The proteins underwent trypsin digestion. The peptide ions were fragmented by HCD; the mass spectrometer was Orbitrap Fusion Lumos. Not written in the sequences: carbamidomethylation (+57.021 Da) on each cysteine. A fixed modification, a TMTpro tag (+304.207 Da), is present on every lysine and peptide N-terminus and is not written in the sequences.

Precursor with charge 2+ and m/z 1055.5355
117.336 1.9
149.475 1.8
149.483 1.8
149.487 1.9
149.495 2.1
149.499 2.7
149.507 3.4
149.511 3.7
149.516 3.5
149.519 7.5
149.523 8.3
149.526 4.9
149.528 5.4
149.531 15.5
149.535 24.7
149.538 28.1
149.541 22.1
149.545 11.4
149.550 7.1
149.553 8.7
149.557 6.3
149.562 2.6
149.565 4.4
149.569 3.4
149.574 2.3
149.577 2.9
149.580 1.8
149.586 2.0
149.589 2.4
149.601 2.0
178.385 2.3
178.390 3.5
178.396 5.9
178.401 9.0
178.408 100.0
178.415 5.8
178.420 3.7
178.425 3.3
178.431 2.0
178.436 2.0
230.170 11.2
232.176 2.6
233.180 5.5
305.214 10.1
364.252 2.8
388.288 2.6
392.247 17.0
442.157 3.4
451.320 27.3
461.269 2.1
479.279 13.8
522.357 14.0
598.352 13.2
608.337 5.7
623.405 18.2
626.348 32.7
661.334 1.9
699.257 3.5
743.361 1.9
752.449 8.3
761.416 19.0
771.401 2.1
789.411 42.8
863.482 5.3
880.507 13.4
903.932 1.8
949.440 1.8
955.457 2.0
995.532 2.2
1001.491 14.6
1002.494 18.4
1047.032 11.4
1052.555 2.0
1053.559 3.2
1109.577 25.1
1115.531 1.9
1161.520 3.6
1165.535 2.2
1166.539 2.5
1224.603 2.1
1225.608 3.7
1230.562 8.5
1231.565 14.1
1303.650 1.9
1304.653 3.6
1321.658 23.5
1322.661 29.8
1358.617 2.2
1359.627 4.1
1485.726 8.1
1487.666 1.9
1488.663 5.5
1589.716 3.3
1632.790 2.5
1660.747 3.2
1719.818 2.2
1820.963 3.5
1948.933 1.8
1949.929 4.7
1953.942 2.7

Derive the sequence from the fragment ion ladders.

Precursor record: m/z 1055.5355 | charge 2+ | neutral mass 2109.056 Da.

y-ion series, C-terminus onward, starting at 19.018 (water plus a proton):
y1 451.320: +432.302 = K(+304.21)
y2 522.357: +71.037 = A
y3 623.405: +101.048 = T
y4 752.449: +129.044 = E
y5 880.507: +128.058 = Q
y6 995.532: +115.025 = D
y7 1052.555: +57.023 = G
y8 1109.577: +57.022 = G
y9 1224.603: +115.026 = D
y10 1321.658: +97.055 = P
Mass difference, last y ion to MH+: 788.41 = a stretch of undetermined residues

b ions, from the N-terminus, starting at a proton (1.007):
b1 392.247: +391.240 = S with the terminal +304.21
b2 479.279: +87.032 = S
b3 626.348: +147.069 = F
b4 789.411: +163.063 = Y
b6 1001.491: +212.080 = a gap, perhaps D + P
b? 1115.531: +114.040 = possibly N, or G + G
b? 1230.562: +115.031 = D
b? 1358.617: +128.055 = Q
b? 1487.666: +129.049 = E
Last b ion to whole peptide (MH+, less water): 604.39 = a stretch of undetermined residues

The matching peptide is SSFYPDGGDQETAK; 2109.051 Da is its calculated mass.

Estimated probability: 0.99
Assignments:
  305.214 whole tag
  364.252 a1+
  392.247 b1+
  442.157 internal-PDGGD
  451.320 y1+
  461.269 b2-H2O+
  479.279 b2+
  522.357 y2+
  598.352 a3+
  608.337 b3-H2O+
  623.405 y3+
  626.348 b3+
  661.334 y10++
  752.449 y4+
  761.416 a4+
  771.401 b4-H2O+
  789.411 b4+
  863.482 y5-NH3+
  880.507 y5+
  995.532 y6+
  1001.491 b6+
  1002.494 b6+ isotope
  1052.555 y7+
  1109.577 y8+
  1115.531 b8+
  1224.603 y9+
  1230.562 b9+
  1303.650 y10-H2O+
  1321.658 y10+
  1322.661 y10+ isotope
  1358.617 b10+
  1487.666 b11+